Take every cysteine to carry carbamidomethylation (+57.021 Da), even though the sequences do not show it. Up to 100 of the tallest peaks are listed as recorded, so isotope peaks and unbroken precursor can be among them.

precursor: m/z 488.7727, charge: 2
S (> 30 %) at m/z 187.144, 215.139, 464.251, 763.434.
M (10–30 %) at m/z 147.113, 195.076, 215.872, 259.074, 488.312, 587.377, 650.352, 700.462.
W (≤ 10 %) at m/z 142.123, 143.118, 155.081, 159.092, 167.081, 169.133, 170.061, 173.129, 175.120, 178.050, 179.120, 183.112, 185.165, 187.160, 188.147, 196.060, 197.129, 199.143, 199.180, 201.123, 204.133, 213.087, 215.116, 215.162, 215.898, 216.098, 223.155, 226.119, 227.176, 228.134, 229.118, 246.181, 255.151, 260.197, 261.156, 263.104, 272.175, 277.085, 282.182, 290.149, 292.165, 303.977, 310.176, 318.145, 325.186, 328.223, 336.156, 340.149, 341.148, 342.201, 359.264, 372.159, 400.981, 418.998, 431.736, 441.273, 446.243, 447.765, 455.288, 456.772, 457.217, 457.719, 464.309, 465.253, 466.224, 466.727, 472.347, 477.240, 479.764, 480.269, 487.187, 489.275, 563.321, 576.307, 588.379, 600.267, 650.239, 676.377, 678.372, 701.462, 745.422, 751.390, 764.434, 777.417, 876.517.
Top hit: EM[+15.9949]LDILVK, probability 90%
PTMs: oxidation on M2
Theoretical neutral mass: 975.5311 Da
Matched intensity: 15%
Bonds covered: 6 of 7
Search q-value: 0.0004
Species: Bos taurus
Residues whose order the peaks leave open: E1-M2
Ion assignments:
147.113,y1
213.087,b2-CH4SO
246.181,y2
259.074,b2-H2O
277.085,b2
359.264,y3
372.159,b3-H2O
456.772,p-CH4SO++
472.347,y4
479.764,p-H2O++
480.269,p-H2O++ M+1
587.377,y5
588.379,y5 M+1
600.267,b5-H2O
700.462,y6
701.462,y6 M+1

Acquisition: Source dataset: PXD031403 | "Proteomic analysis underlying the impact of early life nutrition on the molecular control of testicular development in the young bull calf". The sample comes from Bos taurus. Sample details: material: testes parenchyma. Enzyme: trypsin. Mass spectrometer: Q Exactive. Fragmentation method: HCD.